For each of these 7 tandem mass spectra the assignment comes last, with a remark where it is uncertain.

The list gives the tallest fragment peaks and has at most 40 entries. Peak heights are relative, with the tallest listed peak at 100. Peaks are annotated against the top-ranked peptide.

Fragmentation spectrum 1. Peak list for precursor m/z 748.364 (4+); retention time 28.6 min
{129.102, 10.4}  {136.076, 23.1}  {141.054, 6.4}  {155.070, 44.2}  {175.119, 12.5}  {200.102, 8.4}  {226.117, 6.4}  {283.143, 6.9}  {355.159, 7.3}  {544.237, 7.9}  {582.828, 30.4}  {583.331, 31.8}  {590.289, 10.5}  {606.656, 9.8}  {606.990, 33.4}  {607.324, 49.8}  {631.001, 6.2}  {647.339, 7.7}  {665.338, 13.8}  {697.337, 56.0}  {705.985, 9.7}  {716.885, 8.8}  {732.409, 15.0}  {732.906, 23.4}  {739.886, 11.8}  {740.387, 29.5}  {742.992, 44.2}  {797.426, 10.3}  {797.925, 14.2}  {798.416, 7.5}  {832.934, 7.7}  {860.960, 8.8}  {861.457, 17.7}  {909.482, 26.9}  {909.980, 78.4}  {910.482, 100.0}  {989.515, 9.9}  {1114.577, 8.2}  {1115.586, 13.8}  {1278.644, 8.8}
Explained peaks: y1 +R 175.119, y11 2+ 582.828, y14 2+ +GLE 732.409, y17 2+ +GAE 860.960, y18 2+ +P 909.482, y18 3+ 606.656, b2 +AQ 200.102, b5 +DTQ 544.237, y11 2+ isotope 583.331, y14 2+ isotope 732.906, y17 2+ isotope 861.457
Top candidate: AQDTQPSDATSAPGAEGLEPPAAREPALSR
Match probability: 0.90
Other candidates: nothing close
Chemical formula: C124H200N38O48
Bonds covered: 7 of 29
Source protein: Cyclic GMP-AMP synthase (CGAS, Q8N884)
Order taken from the database: A1-Q2, D3-Q5, P6-A12, G14-E16, G17-E19, P20-S29

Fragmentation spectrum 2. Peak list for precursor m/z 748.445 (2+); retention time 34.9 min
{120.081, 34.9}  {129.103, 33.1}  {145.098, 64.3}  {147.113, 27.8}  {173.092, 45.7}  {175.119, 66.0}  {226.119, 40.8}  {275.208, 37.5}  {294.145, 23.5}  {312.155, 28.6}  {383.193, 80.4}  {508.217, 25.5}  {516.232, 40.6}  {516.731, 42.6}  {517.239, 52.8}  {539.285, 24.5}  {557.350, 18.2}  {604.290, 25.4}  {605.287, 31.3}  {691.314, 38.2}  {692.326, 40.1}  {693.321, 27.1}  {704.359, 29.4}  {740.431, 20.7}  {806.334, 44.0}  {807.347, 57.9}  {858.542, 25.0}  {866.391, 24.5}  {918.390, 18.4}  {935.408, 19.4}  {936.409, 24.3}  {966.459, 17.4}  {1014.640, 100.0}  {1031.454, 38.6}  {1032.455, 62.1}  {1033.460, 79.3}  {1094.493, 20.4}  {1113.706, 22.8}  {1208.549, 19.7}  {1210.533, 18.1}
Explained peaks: y1 +K 147.113, y2 +K 275.208, y7 858.542, y9 +GV 1014.640, y10 +V 1113.706, y10 2+ 557.350, b3 +[-17.0265]-QTV 312.155, b4 +A 383.193, b6 +VG 539.285, y1-H2O 129.103, b3-H2O 294.145
Top candidate: [-17.0265]-QTVAVGVIKNVEKK
Match probability: 0.99
Other candidates: nothing close
Chemical formula: C67H118N18O20
Bonds covered: 7 of 13
Source protein: Elongation factor 1-alpha 2 (EEF1A2, Q05639)
Order taken from the database: Q1-V3, I8-E12

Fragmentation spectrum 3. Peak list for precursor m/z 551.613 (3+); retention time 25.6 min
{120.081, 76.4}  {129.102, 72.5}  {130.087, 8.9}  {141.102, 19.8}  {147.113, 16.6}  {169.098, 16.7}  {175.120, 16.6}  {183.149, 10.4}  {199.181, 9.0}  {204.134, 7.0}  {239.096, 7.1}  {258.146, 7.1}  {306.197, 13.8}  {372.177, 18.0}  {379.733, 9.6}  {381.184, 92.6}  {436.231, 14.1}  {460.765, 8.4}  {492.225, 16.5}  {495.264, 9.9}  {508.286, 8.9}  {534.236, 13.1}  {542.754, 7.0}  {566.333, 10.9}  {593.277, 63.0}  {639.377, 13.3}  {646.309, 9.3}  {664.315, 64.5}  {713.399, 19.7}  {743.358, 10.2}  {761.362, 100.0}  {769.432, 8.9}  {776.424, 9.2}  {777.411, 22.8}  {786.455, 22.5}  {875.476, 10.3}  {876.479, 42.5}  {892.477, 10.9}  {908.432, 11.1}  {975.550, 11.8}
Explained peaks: y1 +K 147.113, y4 +GC[+57.0215]Q 492.225, y5 +T 593.277, y6 +A 664.315, y7 +P 761.362, y7 2+ 381.184, y8 +F 908.432, b7 892.477, b8 2+ +P 495.264, y1-H2O 129.102, y1-NH3 130.087, y2-NH3 258.146, y6-H2O 646.309, y7-H2O 743.358, y7-H2O 2+ 372.177, internal-PA-CO 141.102, internal-PA 169.098, immonium F 120.081
Top candidate: [+42.0106]-M[+15.9949]KLNISFPATGC[+57.0215]QK
Match probability: 0.90
Other candidates: nothing close
Chemical formula: C71H117N19O22S2
Bonds covered: 6 of 13
Source protein: Small ribosomal subunit protein eS6 (RPS6, P62753)
Order taken from the database: M1-S6, G11-Q13

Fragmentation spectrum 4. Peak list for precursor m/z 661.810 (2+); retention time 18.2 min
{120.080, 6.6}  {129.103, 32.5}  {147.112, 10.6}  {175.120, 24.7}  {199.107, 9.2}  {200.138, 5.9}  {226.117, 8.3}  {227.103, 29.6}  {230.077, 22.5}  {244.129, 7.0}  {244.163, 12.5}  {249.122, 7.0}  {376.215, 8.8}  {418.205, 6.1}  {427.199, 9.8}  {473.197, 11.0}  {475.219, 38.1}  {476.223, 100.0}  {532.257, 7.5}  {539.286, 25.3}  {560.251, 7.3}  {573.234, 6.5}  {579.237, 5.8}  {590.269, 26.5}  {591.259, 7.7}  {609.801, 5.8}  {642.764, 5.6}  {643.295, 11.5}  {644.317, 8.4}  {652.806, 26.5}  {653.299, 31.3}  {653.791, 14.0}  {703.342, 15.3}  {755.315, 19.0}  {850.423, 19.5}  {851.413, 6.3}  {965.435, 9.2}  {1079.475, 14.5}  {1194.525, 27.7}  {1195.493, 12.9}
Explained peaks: y1 +R 175.120, y3 +HD 427.199, y4 +Y 590.269, y5 +I 703.342, y6 +F 850.423, y7 +D 965.435, y8 +N 1079.475, y9 +D 1194.525, b2 +KD 244.129, b4 +ND 473.197, y4-NH3 573.234, b2-H2O 226.117, b2-NH3 227.103, p-H2O 2+ 652.806, p-NH3 2+ 653.299, internal-DN 230.077, immonium F 120.080
Top candidate: KDNDFIYHDR
Match probability: 0.99
Other candidates: nothing close
Chemical formula: C58H83N17O19
Bonds covered: 8 of 9
Source protein: Programmed cell death 6-interacting protein (PDCD6IP, Q8WUM4)
Order taken from the database: H8-D9

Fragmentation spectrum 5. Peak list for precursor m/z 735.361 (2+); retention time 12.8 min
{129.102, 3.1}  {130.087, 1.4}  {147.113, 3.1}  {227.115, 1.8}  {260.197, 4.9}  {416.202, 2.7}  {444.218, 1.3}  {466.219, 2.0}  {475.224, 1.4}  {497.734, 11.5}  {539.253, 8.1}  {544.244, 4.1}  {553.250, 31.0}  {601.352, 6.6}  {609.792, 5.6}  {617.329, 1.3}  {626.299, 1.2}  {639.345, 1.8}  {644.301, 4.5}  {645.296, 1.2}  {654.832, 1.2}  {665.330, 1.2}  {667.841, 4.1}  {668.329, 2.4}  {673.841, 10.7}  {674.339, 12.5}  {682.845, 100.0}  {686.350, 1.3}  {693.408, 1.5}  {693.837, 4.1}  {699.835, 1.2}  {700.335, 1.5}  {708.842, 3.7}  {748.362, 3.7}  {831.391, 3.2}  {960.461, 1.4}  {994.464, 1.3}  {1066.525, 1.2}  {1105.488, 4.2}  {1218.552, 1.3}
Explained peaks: y1 +K 147.113, b4 444.218, b6 +AE 644.301, y1-H2O 129.102, y1-NH3 130.087, y11-H2O 2+ 682.845, b2-NH3 227.115, b6-H2O 626.299, b10-H2O 1218.552, b10-H2O 2+ 609.792
Top candidate: SRAEAESWYRSK
Match probability: 0.90
Other candidates: nothing close
Chemical formula: C63H96N20O21
Bonds covered: 3 of 11
Order taken from the database: S1-E4, A5-E6, S7-S11

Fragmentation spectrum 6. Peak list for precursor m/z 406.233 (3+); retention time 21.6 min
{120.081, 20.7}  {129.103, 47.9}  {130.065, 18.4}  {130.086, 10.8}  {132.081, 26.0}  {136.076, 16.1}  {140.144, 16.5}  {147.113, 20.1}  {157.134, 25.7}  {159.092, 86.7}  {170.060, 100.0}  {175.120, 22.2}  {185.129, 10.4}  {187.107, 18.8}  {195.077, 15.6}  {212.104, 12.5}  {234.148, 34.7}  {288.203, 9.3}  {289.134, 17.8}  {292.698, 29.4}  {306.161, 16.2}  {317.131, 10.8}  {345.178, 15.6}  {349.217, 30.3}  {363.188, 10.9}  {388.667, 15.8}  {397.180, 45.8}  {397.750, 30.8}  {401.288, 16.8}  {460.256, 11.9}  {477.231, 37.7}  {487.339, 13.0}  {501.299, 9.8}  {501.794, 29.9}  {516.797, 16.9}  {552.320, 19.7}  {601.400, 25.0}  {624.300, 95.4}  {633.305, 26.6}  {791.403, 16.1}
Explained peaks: y1 +R 175.120, y4 +ALK 487.339, y5 2+ +P 292.698, y8 2+ +FRD 501.794, b5 633.305, a2 187.107, immonium F 120.081
Top candidate: DVFRDPALKR
Match probability: 0.65
Other candidates: nothing close

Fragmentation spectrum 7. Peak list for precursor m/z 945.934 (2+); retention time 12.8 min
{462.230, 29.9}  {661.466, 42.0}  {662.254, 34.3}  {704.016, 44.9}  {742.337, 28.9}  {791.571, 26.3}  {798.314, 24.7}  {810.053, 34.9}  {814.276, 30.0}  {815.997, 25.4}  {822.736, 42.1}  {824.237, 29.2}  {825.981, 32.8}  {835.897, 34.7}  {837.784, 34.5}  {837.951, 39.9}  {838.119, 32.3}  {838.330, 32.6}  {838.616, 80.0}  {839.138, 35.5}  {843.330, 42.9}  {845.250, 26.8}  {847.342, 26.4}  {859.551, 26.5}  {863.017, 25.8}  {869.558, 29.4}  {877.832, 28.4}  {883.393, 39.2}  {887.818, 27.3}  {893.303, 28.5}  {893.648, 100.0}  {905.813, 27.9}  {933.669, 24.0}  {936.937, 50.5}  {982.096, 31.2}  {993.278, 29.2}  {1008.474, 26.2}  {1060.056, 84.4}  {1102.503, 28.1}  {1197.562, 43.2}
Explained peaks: y6 462.230, y11 883.393, y15 1197.562, y21 2+ 835.897, b12 1008.474, p-H2O 2+ 936.937
Top candidate: YGSGGGSKGGSISGGGYGSGGGK
Match probability: 0.60
Other candidates: nothing close

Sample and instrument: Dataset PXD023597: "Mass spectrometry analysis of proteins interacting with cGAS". Sampled organism(s): Homo sapiens. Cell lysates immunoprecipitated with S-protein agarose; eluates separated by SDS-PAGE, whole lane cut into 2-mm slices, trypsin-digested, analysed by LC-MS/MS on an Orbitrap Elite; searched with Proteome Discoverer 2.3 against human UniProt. Recorded for this sample: strain: HEK293A; material: cell lysate immunoprecipitate; extract: S-protein agarose pull-down, SDS-PAGE gel slices, trypsin digest. Enzyme: trypsin. The mass spectrometer used was LTQ Orbitrap Elite, with HCD as the fragmentation method.